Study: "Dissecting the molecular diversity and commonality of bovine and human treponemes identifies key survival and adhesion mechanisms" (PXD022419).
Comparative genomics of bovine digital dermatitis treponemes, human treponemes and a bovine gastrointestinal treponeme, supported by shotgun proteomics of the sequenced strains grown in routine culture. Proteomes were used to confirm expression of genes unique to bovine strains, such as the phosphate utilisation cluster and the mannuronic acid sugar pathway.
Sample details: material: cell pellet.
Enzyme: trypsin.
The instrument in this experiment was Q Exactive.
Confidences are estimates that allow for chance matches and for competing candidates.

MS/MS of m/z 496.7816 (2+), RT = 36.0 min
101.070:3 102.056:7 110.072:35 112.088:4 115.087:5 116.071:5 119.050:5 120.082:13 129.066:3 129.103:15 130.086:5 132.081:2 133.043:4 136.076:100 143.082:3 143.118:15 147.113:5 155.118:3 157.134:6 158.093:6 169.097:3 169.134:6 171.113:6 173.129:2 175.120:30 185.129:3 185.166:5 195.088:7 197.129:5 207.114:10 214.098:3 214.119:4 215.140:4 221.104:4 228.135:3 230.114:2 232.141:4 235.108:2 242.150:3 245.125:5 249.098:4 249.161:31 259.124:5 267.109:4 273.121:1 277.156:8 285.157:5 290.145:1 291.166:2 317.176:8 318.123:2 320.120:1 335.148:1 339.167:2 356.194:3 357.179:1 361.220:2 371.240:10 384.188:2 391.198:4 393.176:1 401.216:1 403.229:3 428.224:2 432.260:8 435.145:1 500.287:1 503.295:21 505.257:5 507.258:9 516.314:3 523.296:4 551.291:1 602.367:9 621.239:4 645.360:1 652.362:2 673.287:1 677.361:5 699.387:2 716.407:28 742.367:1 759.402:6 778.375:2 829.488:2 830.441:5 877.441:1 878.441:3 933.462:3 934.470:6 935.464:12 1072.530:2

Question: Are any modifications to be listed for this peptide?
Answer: No.

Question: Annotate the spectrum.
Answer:
ion	m/z
imm(Y)	136.076
a2	249.161
y1	175.120
y7	716.407
y5	503.295
int. VA-CO	143.118
y6	602.367
y4	432.260
b2	277.156
int. VA	171.113
y1-NH3	158.093
y2-NH3	245.125
int. NVA	285.157
int. AA-CO	115.087
int. NV	214.119
b3	391.198
imm(R-NH3)	112.088
int. LN	228.135
int. NVAA	356.194
int. AA	143.082
int. VAA	242.150
y7-NH3	699.387
y3	361.220
y8	829.488

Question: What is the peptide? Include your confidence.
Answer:
#1 YLNVAAVSR: 0.99

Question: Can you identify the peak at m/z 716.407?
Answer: Assignment for m/z 716.407: y7, i.e. the last 7 residues (NVAAVSR), charge 1+.